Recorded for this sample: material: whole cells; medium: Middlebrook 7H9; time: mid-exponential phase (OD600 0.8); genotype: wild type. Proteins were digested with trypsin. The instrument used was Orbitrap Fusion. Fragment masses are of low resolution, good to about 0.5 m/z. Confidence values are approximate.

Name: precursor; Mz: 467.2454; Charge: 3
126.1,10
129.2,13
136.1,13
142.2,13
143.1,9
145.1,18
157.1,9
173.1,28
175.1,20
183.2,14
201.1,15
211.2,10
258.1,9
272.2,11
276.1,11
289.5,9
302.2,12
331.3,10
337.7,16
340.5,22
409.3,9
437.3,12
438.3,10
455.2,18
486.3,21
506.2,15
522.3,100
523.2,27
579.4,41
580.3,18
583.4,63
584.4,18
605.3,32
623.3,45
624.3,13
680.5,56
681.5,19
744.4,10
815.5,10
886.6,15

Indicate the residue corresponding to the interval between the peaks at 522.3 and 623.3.
The distance between the peaks is 101.0, which fits the residue mass of threonine (T), 101.0.

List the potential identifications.
RSYDTPPPPIEK - 99%

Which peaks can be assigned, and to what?
a1 or y1-H2O at 129.2, imm. Y at 136.1, y2-H2O at 258.1, y2 at 276.1, b7^2 at 409.3, y4 at 486.3, b9^2 at 506.2, b4 at 522.3, b4 M+1 at 523.2, y5 at 583.4, y5 M+1 at 584.4, b5-H2O at 605.3, b5 at 623.3, b5 M+1 at 624.3, y6 at 680.5, y6 M+1 at 681.5

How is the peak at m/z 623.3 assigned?
Peak at m/z 623.3, assigned b5: the first 5 residues (RSYDT), charge 1+.